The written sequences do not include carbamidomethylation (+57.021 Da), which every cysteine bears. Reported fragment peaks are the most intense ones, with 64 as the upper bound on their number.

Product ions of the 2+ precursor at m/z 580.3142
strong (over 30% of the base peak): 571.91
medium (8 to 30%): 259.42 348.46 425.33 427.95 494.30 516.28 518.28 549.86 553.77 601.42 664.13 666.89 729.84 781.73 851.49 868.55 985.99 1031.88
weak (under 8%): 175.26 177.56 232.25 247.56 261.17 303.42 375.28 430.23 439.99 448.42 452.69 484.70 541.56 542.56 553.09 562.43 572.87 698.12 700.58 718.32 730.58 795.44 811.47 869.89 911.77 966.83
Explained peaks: 175.26 y1 | 425.33 y3 | 553.77 y4 | 666.89 y5 | 781.73 y6 | 868.55 y7 | 985.99 b8 | 1031.88 y8
What it could be: {"KYSDIQHIR": "99%"}
Modifications: none | Molecular formula: C51H82N16O15 | Calculated mass: 1158.6146 Da | Precursor mass error: -0.6 ppm | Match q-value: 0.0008 | Residues the ladder does not order: H7-I8

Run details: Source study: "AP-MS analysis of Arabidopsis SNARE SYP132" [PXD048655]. Organism: Arabidopsis thaliana. Digest: trypsin. The peptide ions were fragmented by CID; the mass spectrometer was LTQ Orbitrap Elite. Low-resolution MS/MS; allow 0.5 m/z on fragment masses.